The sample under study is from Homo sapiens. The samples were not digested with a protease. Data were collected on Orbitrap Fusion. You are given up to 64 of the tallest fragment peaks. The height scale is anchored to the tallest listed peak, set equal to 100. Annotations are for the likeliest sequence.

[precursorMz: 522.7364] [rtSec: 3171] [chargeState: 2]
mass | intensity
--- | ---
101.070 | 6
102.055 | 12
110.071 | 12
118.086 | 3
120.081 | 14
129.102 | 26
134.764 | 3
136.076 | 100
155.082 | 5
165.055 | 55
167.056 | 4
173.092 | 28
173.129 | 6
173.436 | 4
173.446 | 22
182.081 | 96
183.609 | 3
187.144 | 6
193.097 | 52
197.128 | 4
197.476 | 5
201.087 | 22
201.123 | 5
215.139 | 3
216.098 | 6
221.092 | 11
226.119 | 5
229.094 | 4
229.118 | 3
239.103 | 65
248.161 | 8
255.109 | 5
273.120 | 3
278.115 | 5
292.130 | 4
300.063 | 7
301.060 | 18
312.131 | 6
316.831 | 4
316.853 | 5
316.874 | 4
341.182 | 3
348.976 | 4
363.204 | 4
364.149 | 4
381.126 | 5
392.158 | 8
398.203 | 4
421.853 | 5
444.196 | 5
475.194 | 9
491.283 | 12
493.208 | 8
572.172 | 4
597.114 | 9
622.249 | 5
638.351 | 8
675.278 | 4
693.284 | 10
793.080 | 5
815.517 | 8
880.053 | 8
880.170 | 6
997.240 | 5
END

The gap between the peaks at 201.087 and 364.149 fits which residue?
With a residue mass of 163.063, tyrosine (Y) matches the gap of 163.062.

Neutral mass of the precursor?
Take the m/z, subtract 1.00728, multiply what remains by 2, and you get 1043.458 Da.

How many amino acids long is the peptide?
10 amino acid residues.

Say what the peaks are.
102.055	imm. E
136.076	imm. Y
173.092	a2+
182.081	y1+
187.144	int(TL-CO)
197.128	int(TL-H2O)
201.087	b2+
215.139	int(TL)
216.098	int(NT)
221.092	y2-H2O+
229.094	int(GGN)
239.103	y2+
255.109	int(GNT-H2O)
273.120	int(GNT)
278.115	int(YGG)
364.149	b3+
392.158	int(YGGN)
675.278	b7-H2O+
693.284	b7+

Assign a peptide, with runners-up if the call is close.
  AEYGGNTLGY: 99%

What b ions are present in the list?
b2, b3 and b7.